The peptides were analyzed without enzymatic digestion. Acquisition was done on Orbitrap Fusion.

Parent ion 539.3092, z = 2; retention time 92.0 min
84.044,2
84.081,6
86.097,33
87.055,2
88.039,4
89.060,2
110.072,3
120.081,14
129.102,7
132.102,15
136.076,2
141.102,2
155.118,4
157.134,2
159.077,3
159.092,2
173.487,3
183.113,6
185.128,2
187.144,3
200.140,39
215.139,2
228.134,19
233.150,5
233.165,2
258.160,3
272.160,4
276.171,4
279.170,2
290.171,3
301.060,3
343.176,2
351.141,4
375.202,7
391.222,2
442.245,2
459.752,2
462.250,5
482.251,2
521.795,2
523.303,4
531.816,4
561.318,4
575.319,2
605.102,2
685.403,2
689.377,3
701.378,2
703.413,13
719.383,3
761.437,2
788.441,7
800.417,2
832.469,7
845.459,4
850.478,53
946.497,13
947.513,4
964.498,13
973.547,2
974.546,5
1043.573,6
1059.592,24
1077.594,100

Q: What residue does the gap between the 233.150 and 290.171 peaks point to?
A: The two peaks differ by 57.021; this matches glycine (G), residue mass 57.021.

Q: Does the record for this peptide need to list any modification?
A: No reportable modification.

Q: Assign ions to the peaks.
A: 132.102 -> y1+, 233.150 -> y2+, 290.171 -> y3+, 575.319 -> y5+, 703.413 -> y6+, 850.478 -> y7+, 228.134 -> b2+, 375.202 -> b3+, 689.377 -> b5+, 788.441 -> b6+, 845.459 -> b7+, 215.139 -> y2-H2O+, 272.160 -> y3-H2O+, 685.403 -> y6-H2O+, 832.469 -> y7-H2O+, 87.055 -> a1+, 200.140 -> a2+, 159.077 -> internal GT, 276.171 -> internal FK, 343.176 -> internal WVG, 462.250 -> internal FKW, 561.318 -> internal FKWV, 84.081 -> immonium K-NH3, 86.097 -> immonium L/I, 120.081 -> immonium F, 159.092 -> immonium W

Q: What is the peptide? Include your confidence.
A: NLFKWVGTI - 99%

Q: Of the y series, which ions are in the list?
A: y1, y2, y3, y5, y6 and y7.

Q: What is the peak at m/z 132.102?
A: m/z 132.102: y1+, the last residue (I), charge 1+.